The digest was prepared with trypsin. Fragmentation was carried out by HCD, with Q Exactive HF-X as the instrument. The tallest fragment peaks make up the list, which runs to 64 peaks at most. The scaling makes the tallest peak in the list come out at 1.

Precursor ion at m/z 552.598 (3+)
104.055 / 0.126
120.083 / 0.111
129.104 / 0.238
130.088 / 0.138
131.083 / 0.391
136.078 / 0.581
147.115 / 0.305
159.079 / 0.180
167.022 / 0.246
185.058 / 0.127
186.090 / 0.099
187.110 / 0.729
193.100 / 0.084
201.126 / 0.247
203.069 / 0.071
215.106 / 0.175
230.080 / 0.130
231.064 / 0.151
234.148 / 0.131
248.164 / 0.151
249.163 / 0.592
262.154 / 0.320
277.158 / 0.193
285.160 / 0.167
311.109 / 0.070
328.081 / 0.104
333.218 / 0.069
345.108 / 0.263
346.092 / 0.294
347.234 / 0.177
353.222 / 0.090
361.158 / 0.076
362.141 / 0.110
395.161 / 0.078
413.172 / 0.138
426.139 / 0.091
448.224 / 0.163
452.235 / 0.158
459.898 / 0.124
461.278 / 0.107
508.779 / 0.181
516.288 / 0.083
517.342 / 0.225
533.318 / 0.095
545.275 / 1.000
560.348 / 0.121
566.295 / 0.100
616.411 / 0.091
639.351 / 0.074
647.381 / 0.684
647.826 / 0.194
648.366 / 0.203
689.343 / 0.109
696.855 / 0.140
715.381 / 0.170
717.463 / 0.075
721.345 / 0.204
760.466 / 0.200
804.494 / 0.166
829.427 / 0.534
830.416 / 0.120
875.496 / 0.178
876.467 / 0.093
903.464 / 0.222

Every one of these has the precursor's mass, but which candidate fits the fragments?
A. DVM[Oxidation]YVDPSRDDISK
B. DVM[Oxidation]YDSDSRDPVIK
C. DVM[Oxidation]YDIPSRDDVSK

Option C. The b and y ion matches total 8 for A, 7 for B and 11 for C.

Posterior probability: 0.99
Interpreted peaks:
147.115,y(1)
234.148,y(2)
333.218,y(3)
903.464,y(8)
452.235,y(8)++
508.779,y(9)++
566.295,y(10)++
647.826,y(11)++
721.345,y(12)++
215.106,b(2)
362.141,b(3)
129.104,y(1)-H2O
130.088,y(1)-NH3
689.343,y(12)-CH4SO++
187.110,a(2)
426.139,internal-M[Oxidation]YD
104.055,imm M
136.078,imm Y
Another precursor seems to contribute: YLNGIPADSR, charge 2, m/z 553.29; its peaks: y(2) 262.154, b(2) 277.158, b(4) 448.224, y(5) 545.275, y(7) 715.381, y(8) 829.427